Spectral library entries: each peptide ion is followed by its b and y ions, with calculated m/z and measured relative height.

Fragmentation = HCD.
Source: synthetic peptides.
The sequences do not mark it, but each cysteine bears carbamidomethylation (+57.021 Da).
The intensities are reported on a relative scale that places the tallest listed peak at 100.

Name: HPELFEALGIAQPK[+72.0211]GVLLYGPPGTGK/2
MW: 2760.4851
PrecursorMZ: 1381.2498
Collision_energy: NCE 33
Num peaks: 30
147.113 2 y1
204.134 3 y2
235.119 38 b2
305.182 7 y3
362.203 4 y4
364.162 5 b3
459.256 25 y5
477.246 7 b4
556.309 100 y6
613.330 77 y7
624.314 5 b5
753.357 12 b6
776.394 38 y8
824.394 15 b7
889.478 19 y9
937.478 16 b8
993.557 2 b18++
994.499 18 b9
1002.562 17 y10
1101.630 2 y11
1107.583 21 b10
1158.652 12 y12
1178.620 14 b11
1306.679 29 b12
1455.821 32 y14
1583.879 4 y15
1603.848 5 b14
1654.916 10 y16
1825.022 8 y18
1873.022 3 b17

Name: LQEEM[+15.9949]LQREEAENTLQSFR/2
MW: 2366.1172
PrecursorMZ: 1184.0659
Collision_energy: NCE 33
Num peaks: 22
175.119 100 y1
242.150 33 b2
322.187 18 y2
371.193 18 b3
409.219 30 y3
537.278 15 y4
650.362 21 y5
740.363 10 y12++
751.410 15 y6
804.392 8 y13++
860.934 21 y14++
865.453 80 y7
888.413 15 b7
934.452 14 y15++
994.495 20 y8
998.973 17 y16++
1065.532 68 y9
1127.524 11 y18++
1194.575 40 y10
1302.599 15 b10
1323.618 46 y11
1502.679 13 b12

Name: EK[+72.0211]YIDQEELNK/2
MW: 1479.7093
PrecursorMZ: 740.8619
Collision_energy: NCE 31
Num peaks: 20
147.113 24 y1
261.156 40 y2
330.166 84 b2
361.174 2 b5++
374.240 20 y3
493.229 30 b3
494.751 1 y8++
503.282 23 y4
606.313 5 b4
632.325 22 y5
676.341 4 y10++
721.340 4 b5
760.384 27 y6
875.411 100 y7
978.441 2 b7
988.495 54 y8
1107.484 4 b8
1151.558 78 y9
1220.568 2 b9
1334.611 1 b10

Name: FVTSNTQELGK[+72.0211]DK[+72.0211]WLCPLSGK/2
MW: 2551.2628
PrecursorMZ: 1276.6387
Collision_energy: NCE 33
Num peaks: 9
147.113 3 y1
204.134 3 y2
247.144 5 b2
291.166 12 y3
348.192 2 b3
404.250 3 y4
501.303 24 y5
1277.637 100 b11
1532.778 2 y12

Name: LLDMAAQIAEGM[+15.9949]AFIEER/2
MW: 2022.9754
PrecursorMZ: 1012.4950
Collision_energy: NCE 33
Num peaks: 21
175.119 54 y1
227.175 22 b2
304.162 36 y2
342.202 74 b3
433.204 24 y3
473.243 11 b4
544.280 17 b5
546.288 14 y4
615.317 19 b6
693.357 13 y5
743.376 21 b7
764.394 17 y6
856.460 10 b8
911.429 9 y7
968.451 34 y8
1097.493 30 y9
1168.530 100 y10
1281.614 51 y11
1409.673 27 y12
1480.710 46 y13
1551.747 10 y14

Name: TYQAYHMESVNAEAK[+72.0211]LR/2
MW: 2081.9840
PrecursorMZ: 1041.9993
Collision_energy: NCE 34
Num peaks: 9
175.119 100 y1
265.118 38 b2
393.177 14 b3
728.864 18 y12++
1024.419 19 b8
1188.622 48 y10
1319.662 55 y11
1456.721 57 y12
1619.785 25 y13

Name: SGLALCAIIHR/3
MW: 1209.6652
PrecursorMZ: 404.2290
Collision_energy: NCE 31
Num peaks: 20
145.061 30 b2
156.593 3 y2++
175.119 100 y1
213.135 3 y3++
258.145 36 b3
269.677 7 y4++
305.195 2 y5++
312.178 38 y2
329.182 5 b4
385.211 65 y6++
425.262 64 y3
441.753 14 y7++
477.271 24 y8++
533.813 25 y9++
538.346 35 y4
609.383 71 y5
673.334 3 b7
769.414 94 y6
882.498 8 y7
953.535 10 y8

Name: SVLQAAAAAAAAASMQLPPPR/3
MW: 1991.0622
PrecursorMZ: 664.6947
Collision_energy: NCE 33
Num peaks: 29
175.119 8 y1
185.116 1 y3++
187.108 13 b2
233.642 12 y4++
272.172 6 y2
300.192 6 b3
369.224 17 y3
428.250 5 b4
463.250 9 y8++
466.277 100 y4
498.768 6 y9++
499.287 6 b5
570.325 2 b6
579.361 17 y5
641.362 5 b7
707.420 16 y6
712.399 7 b8
783.436 8 b9
838.460 10 y7
854.473 8 b10
925.492 21 y8
925.510 21 b11
996.530 15 y9
996.547 15 b12
1067.567 10 y10
1067.584 10 b13
1138.604 6 y11
1209.641 3 y12
1280.678 3 y13

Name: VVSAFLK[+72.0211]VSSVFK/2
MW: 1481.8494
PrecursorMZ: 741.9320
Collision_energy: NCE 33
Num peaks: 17
147.113 60 y1
199.144 74 b2
286.176 25 b3
294.181 39 y2
357.213 18 b4
393.250 12 y3
480.282 26 y4
490.295 12 y8++
567.314 51 y5
666.382 66 y6
817.482 9 b7
866.498 89 y7
979.582 73 y8
1126.651 56 y9
1197.688 18 y10
1284.720 100 y11
1383.788 9 y12